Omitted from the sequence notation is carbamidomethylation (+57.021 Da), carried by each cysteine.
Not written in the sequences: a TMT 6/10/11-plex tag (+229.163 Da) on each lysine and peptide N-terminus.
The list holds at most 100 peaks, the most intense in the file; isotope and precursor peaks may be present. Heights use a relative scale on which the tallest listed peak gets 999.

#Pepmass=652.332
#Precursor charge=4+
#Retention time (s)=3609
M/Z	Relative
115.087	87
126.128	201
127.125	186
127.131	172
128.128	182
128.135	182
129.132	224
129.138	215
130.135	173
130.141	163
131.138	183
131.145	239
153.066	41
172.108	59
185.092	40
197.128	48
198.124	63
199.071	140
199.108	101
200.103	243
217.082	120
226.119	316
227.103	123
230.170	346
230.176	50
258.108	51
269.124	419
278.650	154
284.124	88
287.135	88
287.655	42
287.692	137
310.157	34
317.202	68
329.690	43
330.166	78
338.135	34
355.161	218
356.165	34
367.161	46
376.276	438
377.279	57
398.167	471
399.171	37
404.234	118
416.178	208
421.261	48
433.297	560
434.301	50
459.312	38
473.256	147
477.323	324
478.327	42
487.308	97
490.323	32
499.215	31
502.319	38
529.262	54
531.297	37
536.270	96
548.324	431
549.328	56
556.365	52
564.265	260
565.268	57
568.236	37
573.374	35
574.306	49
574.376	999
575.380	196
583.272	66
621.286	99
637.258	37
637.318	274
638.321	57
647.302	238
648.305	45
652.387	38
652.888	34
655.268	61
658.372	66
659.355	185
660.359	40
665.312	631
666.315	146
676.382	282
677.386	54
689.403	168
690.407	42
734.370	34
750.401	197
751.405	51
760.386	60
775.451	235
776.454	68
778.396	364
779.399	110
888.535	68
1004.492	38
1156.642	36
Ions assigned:
| m/z | ion |
|---|---|
| 376.276 | y1 +K |
| 477.323 | y2 +T |
| 574.376 | y3 +P |
| 287.692 | y3²⁺ |
| 689.403 | y4 +D |
| 1156.642 | y8 |
| 317.202 | b1 +S |
| 404.234 | b2 +S |
| 564.265 | b3 +C |
| 665.312 | b4 +T |
| 778.396 | b5 +L |
| 1004.492 | b7 +PE |
| 459.312 | y2-H2O |
| 556.365 | y3-H2O |
| 647.302 | b4-H2O |
| 760.386 | b5-H2O |
| 536.270 | a3 |
| 637.318 | a4 |
| 750.401 | a5 |
| 284.124 | int. PEG |
| 355.161 | int. PQE |
| 499.215 | int. PEGTN |
| 583.272 | int. PQEID |
| 230.170 | whole tag |
| 126.128 | reporter ion |
| 127.125 | reporter ion |
| 127.131 | reporter ion |
| 128.128 | reporter ion |
| 128.135 | reporter ion |
| 129.132 | reporter ion |
| 129.138 | reporter ion |
| 130.135 | reporter ion |
| 130.141 | reporter ion |
| 131.138 | reporter ion |
| 131.145 | reporter ion |
| 356.165 | int. PQE isotope |
| 377.279 | y1 isotope |
| 478.327 | y2 isotope |
| 565.268 | b3 isotope |
| 575.380 | y3 isotope |
| 638.321 | a4 isotope |
| 648.305 | b4-H2O isotope |
| 666.315 | b4 isotope |
| 690.407 | y4 isotope |
| 751.405 | a5 isotope |
| 779.399 | b5 isotope |
Peptide matches:
#1 SSCTLPEGTNSSPQEIDPTK	99%
PTMs: only the fixed ones; Elemental formula: C103[13C]8H182N26[15N]2O41S; Calculated monoisotopic mass: 2605.2947 Da; Bonds covered: 11 of 19; Species: Homo sapiens; Observed mass: 2605.299 Da; Order not fixed by the main ion series: P6-E7, G8-S12, P13-I16

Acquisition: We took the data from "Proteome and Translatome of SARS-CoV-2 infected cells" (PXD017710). Source organism: Homo sapiens. Human cells were infected with SARS-CoV-2 and their proteome and translatome were profiled at 2, 6, 10 and 24 hours after infection. Samples were multiplexed with TMT labelling, with a bridge channel of control sample, and the pooled multiplex was fractionated by high-pH reversed-phase chromatography. Conditions of this sample: run type: fraction series; material: cells; fraction: 2. The digesting enzyme was trypsin. Instrument: Q Exactive HF (fragmentation by HCD).